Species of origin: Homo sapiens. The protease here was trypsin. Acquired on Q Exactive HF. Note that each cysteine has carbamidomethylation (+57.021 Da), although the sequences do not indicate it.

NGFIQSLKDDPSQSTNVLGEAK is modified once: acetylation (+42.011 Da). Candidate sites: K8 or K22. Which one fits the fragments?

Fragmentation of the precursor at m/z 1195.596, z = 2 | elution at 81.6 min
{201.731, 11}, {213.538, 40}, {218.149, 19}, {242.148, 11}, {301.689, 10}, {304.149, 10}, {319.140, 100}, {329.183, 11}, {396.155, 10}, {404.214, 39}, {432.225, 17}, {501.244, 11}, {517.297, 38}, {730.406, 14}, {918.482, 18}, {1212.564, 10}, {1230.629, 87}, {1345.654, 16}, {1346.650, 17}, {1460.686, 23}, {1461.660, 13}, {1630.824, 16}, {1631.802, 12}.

K8 is the site: NGFIQSLK(+42.01)DDPSQSTNVLGEAK. Take y4 at 404.214, y5 at 517.297 and y12 at 1230.629: this evidence fits K8 and not K22.

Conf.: almost certain, 99%
Annotation: b3 319.140; y12 1230.629; y4 404.214; y5 517.297; y14 1460.686; y2 218.149; y9 918.482; y13 isotope 1346.650; b4 432.225; y13 1345.654; y7 730.406; internal-IQ 242.148; y3-H2O 329.183